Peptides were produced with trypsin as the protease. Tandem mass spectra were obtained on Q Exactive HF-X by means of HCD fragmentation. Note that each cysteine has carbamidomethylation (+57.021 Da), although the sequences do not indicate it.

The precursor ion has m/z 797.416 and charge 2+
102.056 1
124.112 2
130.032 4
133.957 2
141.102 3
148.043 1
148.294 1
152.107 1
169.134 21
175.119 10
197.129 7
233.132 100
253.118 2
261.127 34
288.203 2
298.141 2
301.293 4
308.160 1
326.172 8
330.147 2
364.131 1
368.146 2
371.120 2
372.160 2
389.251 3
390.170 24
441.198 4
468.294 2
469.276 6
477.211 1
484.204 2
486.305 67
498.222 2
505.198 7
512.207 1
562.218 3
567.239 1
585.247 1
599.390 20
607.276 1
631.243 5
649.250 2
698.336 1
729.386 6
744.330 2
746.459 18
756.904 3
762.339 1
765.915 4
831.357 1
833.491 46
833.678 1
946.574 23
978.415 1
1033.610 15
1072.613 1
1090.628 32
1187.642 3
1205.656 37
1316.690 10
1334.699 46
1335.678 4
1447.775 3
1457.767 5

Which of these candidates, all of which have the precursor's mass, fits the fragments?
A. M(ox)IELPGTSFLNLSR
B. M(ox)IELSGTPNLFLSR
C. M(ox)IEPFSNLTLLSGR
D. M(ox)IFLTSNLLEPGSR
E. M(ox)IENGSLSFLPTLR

E, i.e. M(ox)IENGSLSFLPTLR. How many b and y ions does each candidate match? 3 for A, 3 for B, 3 for C, 2 for D and 12 for E.

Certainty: 0.90
Fragment matches:
* 102.056 = imm. E
* 175.119 = y1
* 197.129 = b2-CH4SO
* 233.132 = a2
* 261.127 = b2
* 288.203 = y2
* 326.172 = b3-CH4SO
* 372.160 = b3-H2O
* 389.251 = y3
* 390.170 = b3
* 468.294 = y4-H2O
* 469.276 = y4-NH3
* 486.305 = y4
* 599.390 = y5
* 631.243 = b6-NH3
* 744.330 = b7-NH3
* 746.459 = y6
* 831.357 = b8-NH3
* 833.491 = y7
* 946.574 = y8
* 1033.610 = y9
* 1072.613 = y10-H2O
* 1090.628 = y10
* 1187.642 = y11-NH3
* 1316.690 = y12-NH3